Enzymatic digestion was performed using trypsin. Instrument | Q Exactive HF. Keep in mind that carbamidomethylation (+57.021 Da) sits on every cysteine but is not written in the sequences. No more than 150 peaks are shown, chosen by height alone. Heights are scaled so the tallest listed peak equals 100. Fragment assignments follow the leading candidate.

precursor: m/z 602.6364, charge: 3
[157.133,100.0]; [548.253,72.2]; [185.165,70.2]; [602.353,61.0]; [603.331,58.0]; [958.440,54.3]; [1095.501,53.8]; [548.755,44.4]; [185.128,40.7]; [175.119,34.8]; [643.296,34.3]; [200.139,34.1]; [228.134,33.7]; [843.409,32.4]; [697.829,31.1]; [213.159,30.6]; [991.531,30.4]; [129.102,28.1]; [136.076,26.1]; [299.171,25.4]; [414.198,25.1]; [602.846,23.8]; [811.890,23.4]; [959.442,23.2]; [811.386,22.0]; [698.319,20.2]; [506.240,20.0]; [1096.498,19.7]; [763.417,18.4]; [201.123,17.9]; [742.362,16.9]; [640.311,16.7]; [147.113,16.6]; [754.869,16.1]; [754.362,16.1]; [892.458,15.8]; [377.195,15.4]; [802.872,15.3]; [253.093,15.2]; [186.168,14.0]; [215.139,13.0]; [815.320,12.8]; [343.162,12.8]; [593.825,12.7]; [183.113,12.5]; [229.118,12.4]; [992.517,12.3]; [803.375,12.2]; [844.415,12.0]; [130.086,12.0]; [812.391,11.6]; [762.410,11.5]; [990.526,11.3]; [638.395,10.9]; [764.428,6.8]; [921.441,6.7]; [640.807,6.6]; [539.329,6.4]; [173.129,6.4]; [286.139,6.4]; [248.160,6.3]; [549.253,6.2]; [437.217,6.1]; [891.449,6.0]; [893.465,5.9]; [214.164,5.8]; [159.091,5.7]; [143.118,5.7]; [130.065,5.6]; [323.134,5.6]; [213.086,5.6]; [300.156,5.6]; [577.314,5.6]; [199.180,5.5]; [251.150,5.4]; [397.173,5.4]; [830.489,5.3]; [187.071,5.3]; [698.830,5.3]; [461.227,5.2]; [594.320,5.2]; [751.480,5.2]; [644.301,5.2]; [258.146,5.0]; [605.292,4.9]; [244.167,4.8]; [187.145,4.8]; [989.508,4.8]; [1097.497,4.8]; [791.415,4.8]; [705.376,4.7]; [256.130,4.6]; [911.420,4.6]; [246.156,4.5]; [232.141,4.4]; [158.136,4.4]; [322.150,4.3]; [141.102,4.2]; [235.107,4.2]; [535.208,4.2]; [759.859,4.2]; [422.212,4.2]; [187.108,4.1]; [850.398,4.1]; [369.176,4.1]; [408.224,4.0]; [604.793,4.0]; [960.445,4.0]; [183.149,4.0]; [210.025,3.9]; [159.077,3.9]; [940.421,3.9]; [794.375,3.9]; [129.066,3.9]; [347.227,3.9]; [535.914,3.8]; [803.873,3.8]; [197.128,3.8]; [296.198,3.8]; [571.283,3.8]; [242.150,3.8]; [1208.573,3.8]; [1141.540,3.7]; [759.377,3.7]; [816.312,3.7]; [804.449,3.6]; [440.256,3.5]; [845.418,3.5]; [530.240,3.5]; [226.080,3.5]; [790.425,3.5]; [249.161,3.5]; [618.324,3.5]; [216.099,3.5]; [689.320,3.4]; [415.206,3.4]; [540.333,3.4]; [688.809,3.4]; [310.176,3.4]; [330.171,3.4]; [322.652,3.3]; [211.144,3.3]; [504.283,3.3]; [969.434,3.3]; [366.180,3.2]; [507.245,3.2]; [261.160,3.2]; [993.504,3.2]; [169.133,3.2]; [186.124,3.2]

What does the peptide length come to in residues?
16 amino acid residues.

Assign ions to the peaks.
157.133,a2+
158.136,a2+ isotope
159.077,int. DA-CO
173.129,int. TV-CO
175.119,y1+
183.113,int. TV-H2O
185.128,b2+
187.071,int. DA
200.139,int. LN-CO
201.123,int. TV
228.134,int. LN
229.118,int. LD
246.156,y2+
251.150,int. IH
253.093,int. HD
299.171,b3+
300.156,int. LDA
322.150,y5++
322.652,y5++ isotope
343.162,int. NLD
377.195,y3+
414.198,int. NLDA
422.212,y7++
437.217,int. DAIH
506.240,y4+
507.245,y4+ isotope
548.253,y9++
548.755,y9++ isotope
549.253,y9++ 2nd isotope
604.793,y10++
605.292,y10++ isotope
640.311,y11++
640.807,y11++ isotope
643.296,y5+
644.301,y5+ isotope
688.809,y12-H2O++
689.320,y12-NH3++
697.829,y12++
742.362,y6+
754.362,y13++
754.869,y13++ isotope
802.872,y14-NH3++
803.375,y14-NH3++ isotope
803.873,y14-NH3++ 2nd isotope
811.386,y14++
811.890,y14++ isotope
812.391,y14++ 2nd isotope
843.409,y7+
844.415,y7+ isotope
845.418,y7+ 2nd isotope
940.421,y8-H2O+
958.440,y8+
959.442,y8+ isotope
960.445,y8+ 2nd isotope
1095.501,y9+
1096.498,y9+ isotope
1097.497,y9+ 2nd isotope
1208.573,y10+

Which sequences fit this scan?
ALNLDAIHDTVHEMAR, secure

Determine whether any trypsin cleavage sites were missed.
Missed cleavages: none.

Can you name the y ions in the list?
y1, y2, y3, y4, y5, y6, y7, y8, y9, y10, y11, y12, y13 and y14.